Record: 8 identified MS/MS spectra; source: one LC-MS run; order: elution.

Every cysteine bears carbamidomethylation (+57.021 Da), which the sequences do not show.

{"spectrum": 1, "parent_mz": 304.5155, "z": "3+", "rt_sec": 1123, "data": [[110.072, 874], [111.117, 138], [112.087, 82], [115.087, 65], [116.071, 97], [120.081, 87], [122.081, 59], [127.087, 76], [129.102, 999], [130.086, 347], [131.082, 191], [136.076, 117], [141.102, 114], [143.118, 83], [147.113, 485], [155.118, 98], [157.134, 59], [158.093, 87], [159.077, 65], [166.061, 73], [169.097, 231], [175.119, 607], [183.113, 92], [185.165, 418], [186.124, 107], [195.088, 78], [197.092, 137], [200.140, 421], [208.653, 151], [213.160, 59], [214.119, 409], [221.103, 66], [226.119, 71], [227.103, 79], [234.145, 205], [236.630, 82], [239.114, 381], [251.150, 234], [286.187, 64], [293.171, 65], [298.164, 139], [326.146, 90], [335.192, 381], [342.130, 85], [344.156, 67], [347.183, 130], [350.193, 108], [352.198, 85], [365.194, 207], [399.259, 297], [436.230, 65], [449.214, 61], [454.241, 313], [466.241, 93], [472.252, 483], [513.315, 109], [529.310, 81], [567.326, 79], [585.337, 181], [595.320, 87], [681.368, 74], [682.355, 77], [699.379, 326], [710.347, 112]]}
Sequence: IVNIHTSK
Certainty: 99%
PTMs: none; Mass error: +1.2 ppm
Fragment ions:
ion	m/z
immonium H	110.072
y1-H2O	129.102
y1-NH3	130.086
y1	147.113
a2	185.165
b2	213.160
y2	234.145
y4++	236.630
y5++	293.171
int HTS	326.146
y3	335.192
y6++	350.193
int IHT	352.198
int NIH	365.194
y4-H2O	454.241
int NIHT	466.241
y4	472.252
y5-H2O	567.326
y5	585.337
y6-H2O	681.368
y6-NH3	682.355
y6	699.379

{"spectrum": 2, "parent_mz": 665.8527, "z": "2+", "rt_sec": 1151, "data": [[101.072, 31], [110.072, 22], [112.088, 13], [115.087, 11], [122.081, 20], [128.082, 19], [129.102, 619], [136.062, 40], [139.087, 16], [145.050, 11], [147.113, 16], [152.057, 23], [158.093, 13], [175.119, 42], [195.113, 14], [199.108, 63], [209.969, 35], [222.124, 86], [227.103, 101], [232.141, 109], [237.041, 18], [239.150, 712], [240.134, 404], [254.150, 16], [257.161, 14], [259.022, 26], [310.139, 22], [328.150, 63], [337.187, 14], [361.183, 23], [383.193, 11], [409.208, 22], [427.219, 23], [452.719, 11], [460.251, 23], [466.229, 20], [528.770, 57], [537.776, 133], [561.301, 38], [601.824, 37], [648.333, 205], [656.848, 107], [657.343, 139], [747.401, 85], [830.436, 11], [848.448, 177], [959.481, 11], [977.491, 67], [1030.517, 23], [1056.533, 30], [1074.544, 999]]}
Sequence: QKPETVSTVEGR
Certainty: 99%
PTMs: none; Mass error: +1.5 ppm
Fragment ions:
ion	m/z
a1	101.072
immonium R-NH3	112.088
y1-NH3	158.093
y1	175.119
int PE-CO	199.108
int PE	227.103
y2	232.141
b2-H2O	239.150
b2-NH3	240.134
b2	257.161
int PET-H2O	310.139
int PET	328.150
b3-NH3	337.187
y3	361.183
int PETV	427.219
y4	460.251
b4-NH3	466.229
y10-H2O++	528.770
y10++	537.776
y5	561.301
y11++	601.824
y6	648.333
parent-H2O++	656.848
parent-NH3++	657.343
y7	747.401
y8-H2O	830.436
y8	848.448
y9-H2O	959.481
y9	977.491
y10-H2O	1056.533
y10	1074.544

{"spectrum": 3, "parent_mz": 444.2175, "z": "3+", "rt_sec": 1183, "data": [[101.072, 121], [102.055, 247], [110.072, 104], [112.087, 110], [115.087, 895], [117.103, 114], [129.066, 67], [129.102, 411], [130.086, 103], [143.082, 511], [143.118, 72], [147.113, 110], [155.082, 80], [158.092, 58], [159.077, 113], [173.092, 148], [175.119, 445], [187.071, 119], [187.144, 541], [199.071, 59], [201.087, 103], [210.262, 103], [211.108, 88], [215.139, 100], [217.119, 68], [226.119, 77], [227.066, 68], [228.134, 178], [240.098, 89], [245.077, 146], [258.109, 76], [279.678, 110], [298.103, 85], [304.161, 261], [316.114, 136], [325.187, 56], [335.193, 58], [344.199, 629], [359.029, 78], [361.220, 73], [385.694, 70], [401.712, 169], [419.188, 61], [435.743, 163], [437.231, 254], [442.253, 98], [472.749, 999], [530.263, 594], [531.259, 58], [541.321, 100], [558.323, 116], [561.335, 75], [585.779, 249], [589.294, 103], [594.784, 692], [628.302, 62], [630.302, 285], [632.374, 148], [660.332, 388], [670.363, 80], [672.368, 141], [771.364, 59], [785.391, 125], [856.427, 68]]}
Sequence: AAEDAADEVQRR
Certainty: 99%
PTMs: none; Mass error: +2.5 ppm
Fragment ions:
ion	m/z
immonium Q	101.072
immonium E	102.055
immonium R-NH3	112.087
a2	115.087
b2	143.082
y1-NH3	158.092
int DA-CO	159.077
int AE-CO	173.092
y1	175.119
int DA	187.071
int AE	201.087
int ED-H2O	227.066
int VQ	228.134
int ED	245.077
int DAA	258.109
y4++	279.678
int AED-H2O	298.103
int AED	316.114
y5-H2O++	335.193
y5++	344.199
y6++	401.712
y7++	437.231
y3-NH3	442.253
y8++	472.749
y9++	530.263
y4-NH3	541.321
y10-H2O++	585.779
y10++	594.784
y11++	630.302
y5-NH3	670.363
y6-NH3	785.391
y7-NH3	856.427

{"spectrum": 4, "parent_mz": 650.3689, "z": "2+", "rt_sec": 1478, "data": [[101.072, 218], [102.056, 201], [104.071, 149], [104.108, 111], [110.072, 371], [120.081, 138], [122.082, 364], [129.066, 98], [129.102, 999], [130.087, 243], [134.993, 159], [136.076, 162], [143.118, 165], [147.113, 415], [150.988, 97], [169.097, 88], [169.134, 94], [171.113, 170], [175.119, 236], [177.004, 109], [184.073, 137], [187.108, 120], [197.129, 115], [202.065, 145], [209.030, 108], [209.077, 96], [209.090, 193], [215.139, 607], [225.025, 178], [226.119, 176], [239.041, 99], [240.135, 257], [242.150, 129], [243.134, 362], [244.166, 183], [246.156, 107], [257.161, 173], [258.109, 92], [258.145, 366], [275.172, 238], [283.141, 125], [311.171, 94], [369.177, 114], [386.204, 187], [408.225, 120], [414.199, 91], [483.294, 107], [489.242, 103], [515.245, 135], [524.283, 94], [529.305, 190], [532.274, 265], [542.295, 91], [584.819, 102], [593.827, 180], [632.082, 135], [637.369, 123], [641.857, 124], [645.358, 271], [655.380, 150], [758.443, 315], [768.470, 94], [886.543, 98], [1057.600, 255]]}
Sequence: LEGNKLIQEQK
Certainty: 99%
PTMs: none; Mass error: +2.9 ppm
Fragment ions:
ion	m/z
immonium Q	101.072
immonium E	102.056
y1-H2O	129.102
y1-NH3	130.087
y1	147.113
a2	215.139
int IQ	242.150
b2	243.134
y2-H2O	257.161
int QE	258.109
y2-NH3	258.145
y2	275.172
y3-H2O	386.204
b4	414.199
y4-NH3	515.245
b5-H2O	524.283
y9++	529.305
y4	532.274
b5	542.295
y10-H2O++	584.819
y10++	593.827
b6-H2O	637.369
parent-NH3++	641.857
y5	645.358
b6	655.380
y6	758.443
b7	768.470
y7	886.543
y9	1057.600

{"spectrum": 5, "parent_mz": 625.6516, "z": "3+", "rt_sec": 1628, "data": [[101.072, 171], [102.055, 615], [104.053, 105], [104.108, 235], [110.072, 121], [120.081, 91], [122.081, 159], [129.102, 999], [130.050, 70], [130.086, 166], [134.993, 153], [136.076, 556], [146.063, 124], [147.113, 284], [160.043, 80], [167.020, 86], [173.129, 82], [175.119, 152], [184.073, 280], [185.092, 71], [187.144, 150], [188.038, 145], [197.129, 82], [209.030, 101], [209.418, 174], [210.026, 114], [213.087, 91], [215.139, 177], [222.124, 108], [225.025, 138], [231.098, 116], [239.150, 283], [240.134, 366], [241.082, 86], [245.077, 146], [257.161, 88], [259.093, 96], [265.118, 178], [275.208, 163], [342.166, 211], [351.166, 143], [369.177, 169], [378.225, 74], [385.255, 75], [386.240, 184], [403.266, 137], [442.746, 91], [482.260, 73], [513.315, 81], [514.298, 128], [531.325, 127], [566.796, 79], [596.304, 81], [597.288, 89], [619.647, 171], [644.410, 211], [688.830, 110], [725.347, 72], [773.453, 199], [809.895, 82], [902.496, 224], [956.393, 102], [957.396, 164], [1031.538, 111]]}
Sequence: QKEIDETEEELQQKK
Certainty: 99%
PTMs: none; Mass error: +3.2 ppm
Fragment ions:
ion	m/z
a1	101.072
immonium E	102.055
b2-H2O++	120.081
y1-H2O	129.102
y1-NH3	130.086
y1	147.113
b3-NH3++	185.092
b2-H2O	239.150
b2-NH3	240.134
b2	257.161
y2	275.208
b3-NH3	369.177
y6-H2O++	378.225
y3-H2O	385.255
y3-NH3	386.240
y3	403.266
y7-H2O++	442.746
b4-NH3	482.260
y4-H2O	513.315
y4-NH3	514.298
y4	531.325
y9++	566.796
b5-H2O	596.304
b5-NH3	597.288
parent-H2O+++	619.647
y5	644.410
y11++	688.830
b6-H2O	725.347
y6	773.453
y13++	809.895
y7	902.496
y8	1031.538

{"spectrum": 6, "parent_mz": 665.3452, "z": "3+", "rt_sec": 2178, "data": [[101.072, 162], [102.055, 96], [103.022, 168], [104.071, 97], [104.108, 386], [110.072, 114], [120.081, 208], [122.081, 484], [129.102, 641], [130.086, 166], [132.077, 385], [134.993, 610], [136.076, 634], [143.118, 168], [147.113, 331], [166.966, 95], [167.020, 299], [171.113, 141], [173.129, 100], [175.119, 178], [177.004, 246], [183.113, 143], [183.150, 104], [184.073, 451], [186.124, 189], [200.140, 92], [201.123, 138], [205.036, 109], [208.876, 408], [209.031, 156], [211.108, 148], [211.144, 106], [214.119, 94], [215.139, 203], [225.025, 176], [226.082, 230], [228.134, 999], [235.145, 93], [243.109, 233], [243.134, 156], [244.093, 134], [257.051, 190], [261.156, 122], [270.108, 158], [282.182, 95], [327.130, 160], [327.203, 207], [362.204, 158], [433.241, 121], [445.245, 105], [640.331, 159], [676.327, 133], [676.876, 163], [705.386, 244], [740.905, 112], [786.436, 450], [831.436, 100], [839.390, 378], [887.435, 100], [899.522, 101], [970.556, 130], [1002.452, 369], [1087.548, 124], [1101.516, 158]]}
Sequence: NQGDVAGPGDLALPKEDAVK
Certainty: 90%
PTMs: none; Mass error: +1.1 ppm
Fragment ions:
ion	m/z
immonium Q	101.072
immonium E	102.055
y1-H2O	129.102
y1-NH3	130.086
y1	147.113
b2-NH3	226.082
b2	243.109
y13++	676.876
y14++	705.386
y15++	740.905
y7	786.436
y8	899.522
y9	970.556

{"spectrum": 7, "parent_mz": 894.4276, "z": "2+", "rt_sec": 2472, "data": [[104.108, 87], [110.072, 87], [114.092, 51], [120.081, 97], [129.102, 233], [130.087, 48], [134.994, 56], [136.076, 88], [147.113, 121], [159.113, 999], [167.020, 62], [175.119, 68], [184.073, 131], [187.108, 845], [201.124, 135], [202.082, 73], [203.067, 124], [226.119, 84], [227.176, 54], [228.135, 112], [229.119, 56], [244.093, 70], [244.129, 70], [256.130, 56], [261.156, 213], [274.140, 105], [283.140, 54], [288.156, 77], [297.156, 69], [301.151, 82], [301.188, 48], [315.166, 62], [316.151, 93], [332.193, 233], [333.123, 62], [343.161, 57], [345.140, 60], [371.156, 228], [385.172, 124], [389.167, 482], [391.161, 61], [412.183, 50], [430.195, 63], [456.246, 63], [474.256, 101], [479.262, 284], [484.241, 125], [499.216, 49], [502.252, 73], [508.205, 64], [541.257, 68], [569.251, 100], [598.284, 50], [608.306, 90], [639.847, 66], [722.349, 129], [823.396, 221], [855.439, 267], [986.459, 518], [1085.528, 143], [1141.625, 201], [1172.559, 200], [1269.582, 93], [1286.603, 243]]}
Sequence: SVSDINSVYTNEFANK
Certainty: 99%
PTMs: none; Mass error: +1.8 ppm
Fragment ions:
ion	m/z
immonium F	120.081
y1-H2O	129.102
y1-NH3	130.087
immonium Y	136.076
y1	147.113
a2	159.113
int NS-H2O	184.073
b2	187.108
int DI-CO	201.124
int NS	202.082
int SD	203.067
int IN	228.135
int DI	229.119
int NE	244.093
y2-NH3	244.129
b3-H2O	256.130
y2	261.156
b3	274.140
int NSV-H2O	283.140
int NSV	301.151
y3-NH3	315.166
int SDI	316.151
y3	332.193
int DIN	343.161
int TNE	345.140
b4-H2O	371.156
b4	389.167
int NEF	391.161
int SDIN	430.195
a5	474.256
y4	479.262
b5-H2O	484.241
b5	502.252
int YTNE	508.205
b6-H2O	598.284
y5	608.306
y6	722.349
y7	823.396
y8	986.459
y9	1085.528
y10	1172.559
y11-NH3	1269.582
y11	1286.603

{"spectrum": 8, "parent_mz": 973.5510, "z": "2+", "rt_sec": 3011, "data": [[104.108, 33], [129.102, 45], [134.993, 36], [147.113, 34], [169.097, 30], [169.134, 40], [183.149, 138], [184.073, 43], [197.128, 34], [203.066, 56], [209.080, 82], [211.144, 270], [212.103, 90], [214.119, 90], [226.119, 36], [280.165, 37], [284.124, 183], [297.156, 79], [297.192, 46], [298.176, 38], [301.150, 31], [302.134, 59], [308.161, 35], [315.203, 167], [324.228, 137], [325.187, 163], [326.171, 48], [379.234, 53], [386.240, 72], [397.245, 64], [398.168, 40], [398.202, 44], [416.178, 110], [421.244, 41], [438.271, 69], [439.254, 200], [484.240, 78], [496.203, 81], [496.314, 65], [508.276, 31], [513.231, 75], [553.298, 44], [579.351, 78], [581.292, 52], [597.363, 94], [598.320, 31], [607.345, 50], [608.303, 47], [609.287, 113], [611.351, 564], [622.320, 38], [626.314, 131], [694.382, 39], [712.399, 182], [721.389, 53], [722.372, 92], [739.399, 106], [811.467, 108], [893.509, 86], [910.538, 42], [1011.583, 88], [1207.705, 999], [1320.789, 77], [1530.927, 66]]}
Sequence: DSVNPLLPVTVVTPQAPAK
Certainty: 99%
PTMs: none; Mass error: -0.5 ppm
Fragment ions:
ion	m/z
y1-H2O	129.102
y1	147.113
int AP	169.097
int PV-CO	169.134
int PL-CO	183.149
int PV	197.128
b2	203.066
int PL	211.144
int NP	212.103
int VN	214.119
int PQ	226.119
b3-H2O	284.124
int PQA	297.156
y3-H2O	297.192
y3-NH3	298.176
int SVN	301.150
b3	302.134
y3	315.203
int PLL	324.228
int NPL	325.187
y4	386.240
int PVTV	397.245
b4-H2O	398.168
int SVNP	398.202
b4	416.178
int NPLL	438.271
b5-NH3	496.203
int PVTVV	496.314
b5	513.231
int PVTVVT	597.363
a6	598.320
b6-H2O	608.303
b6-NH3	609.287
y6	611.351
b6	626.314
y7-H2O	694.382
y7	712.399
b7-H2O	721.389
b7-NH3	722.372
b7	739.399
y8	811.467
y9-NH3	893.509
y9	910.538
y10	1011.583
y12	1207.705
y13	1320.789
y15	1530.927

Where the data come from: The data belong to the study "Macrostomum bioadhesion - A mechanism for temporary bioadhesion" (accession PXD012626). Species: Macrostomum lignano. Sample conditions: strain: DV1. The enzyme used for digestion was trypsin. Instrument = Q Exactive; fragmentation = HCD.